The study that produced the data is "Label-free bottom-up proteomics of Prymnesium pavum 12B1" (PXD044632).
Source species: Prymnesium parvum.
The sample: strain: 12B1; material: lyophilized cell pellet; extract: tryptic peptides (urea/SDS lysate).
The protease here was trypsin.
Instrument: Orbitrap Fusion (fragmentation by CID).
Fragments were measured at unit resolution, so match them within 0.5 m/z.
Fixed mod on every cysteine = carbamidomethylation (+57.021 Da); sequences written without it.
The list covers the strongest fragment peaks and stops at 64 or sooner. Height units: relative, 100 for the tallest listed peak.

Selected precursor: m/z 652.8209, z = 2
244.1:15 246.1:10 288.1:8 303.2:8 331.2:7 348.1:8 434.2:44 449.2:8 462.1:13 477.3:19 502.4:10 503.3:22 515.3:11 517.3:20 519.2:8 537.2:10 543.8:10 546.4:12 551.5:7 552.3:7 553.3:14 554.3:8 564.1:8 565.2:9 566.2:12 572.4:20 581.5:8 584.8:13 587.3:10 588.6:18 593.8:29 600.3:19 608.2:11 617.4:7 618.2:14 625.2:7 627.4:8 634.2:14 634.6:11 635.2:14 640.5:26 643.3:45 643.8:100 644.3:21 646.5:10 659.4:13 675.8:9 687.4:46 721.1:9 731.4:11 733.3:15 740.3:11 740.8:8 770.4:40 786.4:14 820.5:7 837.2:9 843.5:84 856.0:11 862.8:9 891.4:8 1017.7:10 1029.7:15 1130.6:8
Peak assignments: 288.1 -> y2 +LR, 515.3 -> y4 +NL, 572.4 -> y5 +G, 687.4 -> y6 +D, 786.4 -> y7 +V, 843.5 -> y8 +G, 1029.7 -> y9 +W, 543.8 -> y10++ +G, 462.1 -> b4, 519.2 -> b5 +G, 618.2 -> b6 +V, 733.3 -> b7 +D, 1130.6 -> b11, 600.3 -> b6-H2O, 434.2 -> a4, 643.8 -> precursor-H2O++
Candidates, best first: {"MSGWGVDGNLLR": "99%"}
Monoisotopic mass: 1303.6343 Da
Precursor mass error: -5.4 ppm
Matched intensity: 41%
Bonds covered: 9 of 11
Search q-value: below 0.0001
Taxon: Prymnesium parvum
Order not fixed by the main ion series: M1-S2, N9-L10